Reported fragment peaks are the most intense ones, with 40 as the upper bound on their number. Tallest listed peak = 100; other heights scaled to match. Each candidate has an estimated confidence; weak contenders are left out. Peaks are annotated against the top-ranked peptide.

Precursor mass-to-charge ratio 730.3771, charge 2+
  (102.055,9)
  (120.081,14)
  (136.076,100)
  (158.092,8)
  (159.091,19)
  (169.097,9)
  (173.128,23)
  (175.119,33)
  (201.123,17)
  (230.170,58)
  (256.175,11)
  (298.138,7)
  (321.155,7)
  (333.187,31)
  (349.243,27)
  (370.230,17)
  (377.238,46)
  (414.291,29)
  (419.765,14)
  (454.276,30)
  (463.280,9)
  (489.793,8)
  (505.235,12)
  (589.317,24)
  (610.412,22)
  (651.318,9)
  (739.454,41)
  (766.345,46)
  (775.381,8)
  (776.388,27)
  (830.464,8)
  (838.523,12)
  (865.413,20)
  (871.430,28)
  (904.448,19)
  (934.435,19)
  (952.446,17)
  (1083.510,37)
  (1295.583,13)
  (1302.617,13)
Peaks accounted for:
175.119  y1
871.430  y7
1083.510  y9
377.238  b1
589.317  b3
775.381  b5
158.092  y1-NH3
321.155  y2-NH3
349.243  a1
102.055  immonium E
120.081  immonium F
136.076  immonium Y
230.170  whole tag
Match: (tmt)-FPDGELSFYR
Chance of being right: 0.90
Other possibilities: none close
Molecular formula: C66[13C]4H99N14[15N]O19; Calculated monoisotopic mass: 1458.7346 Da; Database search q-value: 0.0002; Precursor neutral mass: 1458.740 Da; Residues the ladder does not order: P2-D3, G4-E5, L6-Y9

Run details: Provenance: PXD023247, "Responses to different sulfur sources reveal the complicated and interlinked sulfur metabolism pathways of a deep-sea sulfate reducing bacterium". The origin of the sample is Oceanidesulfovibrio marinus. Sample conditions: run type: fraction series; strain: CS1; material: cells. enzyme=trypsin. Instrument: Q Exactive Plus, HCD.